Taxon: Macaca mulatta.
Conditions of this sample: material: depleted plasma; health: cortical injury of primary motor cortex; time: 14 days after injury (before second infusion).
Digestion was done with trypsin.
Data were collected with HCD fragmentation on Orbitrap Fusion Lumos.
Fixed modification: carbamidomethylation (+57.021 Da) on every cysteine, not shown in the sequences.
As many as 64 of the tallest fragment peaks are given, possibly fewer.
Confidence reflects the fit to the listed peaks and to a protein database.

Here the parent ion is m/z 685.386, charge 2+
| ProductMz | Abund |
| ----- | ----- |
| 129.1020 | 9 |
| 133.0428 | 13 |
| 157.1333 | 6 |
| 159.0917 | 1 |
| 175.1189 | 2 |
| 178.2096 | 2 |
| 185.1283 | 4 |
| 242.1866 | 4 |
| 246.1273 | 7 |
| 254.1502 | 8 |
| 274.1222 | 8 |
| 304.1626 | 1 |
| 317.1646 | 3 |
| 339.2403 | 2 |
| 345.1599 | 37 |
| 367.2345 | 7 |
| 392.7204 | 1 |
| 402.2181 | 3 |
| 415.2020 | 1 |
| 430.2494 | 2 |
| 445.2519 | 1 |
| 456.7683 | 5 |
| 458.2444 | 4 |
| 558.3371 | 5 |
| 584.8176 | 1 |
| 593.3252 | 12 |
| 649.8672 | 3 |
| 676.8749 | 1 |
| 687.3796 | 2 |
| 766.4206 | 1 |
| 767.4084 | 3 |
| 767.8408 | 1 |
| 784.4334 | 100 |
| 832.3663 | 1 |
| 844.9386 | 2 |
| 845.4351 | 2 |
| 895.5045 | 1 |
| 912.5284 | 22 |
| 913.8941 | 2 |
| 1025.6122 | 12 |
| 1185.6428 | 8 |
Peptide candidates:
#1 ALCLKPELVNGR (50%)
#2 ALCLKPEIVNGR (50%)
The sequence fits with Ile and with Leu.
Measured neutral mass: 1368.757 Da
What each peak is, assuming the first:
immonium C(cam) 133.0428
a2 157.1333
y1 175.1189
b2 185.1283
int(LK) 242.1866
int(LC-CO) 246.1273
int(LC) 274.1222
a3 317.1646
int(LKP) 339.2403
b3 345.1599
y7(2+) 392.7204
int(CLK) 402.2181
a4 430.2494
y4 445.2519
y8(2+) 456.7683
b4 458.2444
y5 558.3371
y10-NH3(2+) 584.8176
y10(2+) 593.3252
y11(2+) 649.8672
p-NH3(2+) 676.8749
y6 687.3796
y7-H2O 766.4206
y7-NH3 767.4084
y7 784.4334
y8-NH3 895.5045
y8 912.5284
y9 1025.6122
y10 1185.6428